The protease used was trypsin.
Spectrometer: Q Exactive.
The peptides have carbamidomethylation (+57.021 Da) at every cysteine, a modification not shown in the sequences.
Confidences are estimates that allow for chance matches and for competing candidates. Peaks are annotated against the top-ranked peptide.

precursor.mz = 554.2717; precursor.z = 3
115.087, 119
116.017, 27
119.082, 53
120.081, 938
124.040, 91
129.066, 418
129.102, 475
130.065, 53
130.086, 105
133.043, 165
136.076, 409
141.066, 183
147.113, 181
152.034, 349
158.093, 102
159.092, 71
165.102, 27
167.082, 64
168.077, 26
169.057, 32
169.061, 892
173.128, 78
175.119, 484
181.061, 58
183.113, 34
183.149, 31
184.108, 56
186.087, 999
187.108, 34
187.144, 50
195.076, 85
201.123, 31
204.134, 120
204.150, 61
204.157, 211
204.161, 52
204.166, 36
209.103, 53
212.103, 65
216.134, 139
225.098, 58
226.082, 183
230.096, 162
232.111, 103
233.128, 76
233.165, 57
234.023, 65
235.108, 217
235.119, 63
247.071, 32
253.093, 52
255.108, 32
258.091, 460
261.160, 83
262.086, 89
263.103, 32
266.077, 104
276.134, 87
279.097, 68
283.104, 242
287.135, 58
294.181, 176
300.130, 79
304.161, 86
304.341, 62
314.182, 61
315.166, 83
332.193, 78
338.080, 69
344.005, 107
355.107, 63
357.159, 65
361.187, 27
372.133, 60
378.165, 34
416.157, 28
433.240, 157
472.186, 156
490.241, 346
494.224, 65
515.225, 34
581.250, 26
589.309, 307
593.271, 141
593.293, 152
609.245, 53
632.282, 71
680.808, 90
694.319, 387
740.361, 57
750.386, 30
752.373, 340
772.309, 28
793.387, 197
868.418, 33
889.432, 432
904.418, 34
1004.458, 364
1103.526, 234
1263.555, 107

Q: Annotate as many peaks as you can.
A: y1 (147.11), y2 (204.13), y3 (332.19), y4 (433.24), y5 (593.27), y6 (694.32), y7 (793.39), b2 (216.13), b4 (494.22), b5 (593.29), b6 (740.36), b7 (868.42), y1-H2O (129.10), y1-NH3 (130.09), y2-NH3 (187.11), y3-H2O (314.18), y3-NH3 (315.17), y8-NH3 (904.42), b3-H2O (361.19), internal TQG (287.14), internal YDV (378.17), imm(F) (120.08), imm(C(cam)) (133.04), imm(Y) (136.08)

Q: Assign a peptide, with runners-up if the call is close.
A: SKYDVFQVTCTQGK - 99%

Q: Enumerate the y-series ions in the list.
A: y1, y2, y3, y4, y5, y6 and y7.